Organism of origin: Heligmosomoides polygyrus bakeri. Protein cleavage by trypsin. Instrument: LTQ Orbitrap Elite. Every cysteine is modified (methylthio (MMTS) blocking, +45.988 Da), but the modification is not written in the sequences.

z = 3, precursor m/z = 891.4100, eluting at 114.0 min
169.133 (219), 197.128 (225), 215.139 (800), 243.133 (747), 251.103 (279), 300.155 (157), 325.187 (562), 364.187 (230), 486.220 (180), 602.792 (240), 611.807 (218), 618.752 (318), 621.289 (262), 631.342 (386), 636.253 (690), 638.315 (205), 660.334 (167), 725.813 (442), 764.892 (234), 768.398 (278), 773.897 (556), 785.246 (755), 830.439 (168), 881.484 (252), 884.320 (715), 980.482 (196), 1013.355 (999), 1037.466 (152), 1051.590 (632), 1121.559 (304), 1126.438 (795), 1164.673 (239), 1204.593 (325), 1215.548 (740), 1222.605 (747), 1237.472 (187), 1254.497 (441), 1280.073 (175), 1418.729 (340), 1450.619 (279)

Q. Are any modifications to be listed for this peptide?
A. No reportable modification.

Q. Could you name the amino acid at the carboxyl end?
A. K, lysine.

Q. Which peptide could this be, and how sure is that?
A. LEGGEISQHVATPVQIEVCPNECK 0.99

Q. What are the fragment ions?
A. {"1013.355": "y8", "215.139": "a2", "1126.438": "y9", "785.246": "y6", "243.133": "b2", "1222.605": "b12", "1215.548": "y22²⁺", "884.320": "y7", "636.253": "y5", "325.187": "PVQ internal", "773.897": "b15²⁺", "725.813": "y12²⁺", "1254.497": "y10", "1418.729": "b14", "1204.593": "b12-H2O", "618.752": "y10-H2O²⁺", "1121.559": "b11", "1450.619": "y12", "764.892": "b15-H2O²⁺", "197.128": "PV internal", "169.133": "PV-CO internal", "611.807": "b12²⁺", "1237.472": "y10-NH3", "486.220": "b5", "1280.073": "y23²⁺", "830.439": "b16²⁺", "660.334": "b13²⁺", "300.155": "b3", "1037.466": "y18²⁺"}

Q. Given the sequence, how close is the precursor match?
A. theoretical_mz=891.4111; error=-1.2 ppm.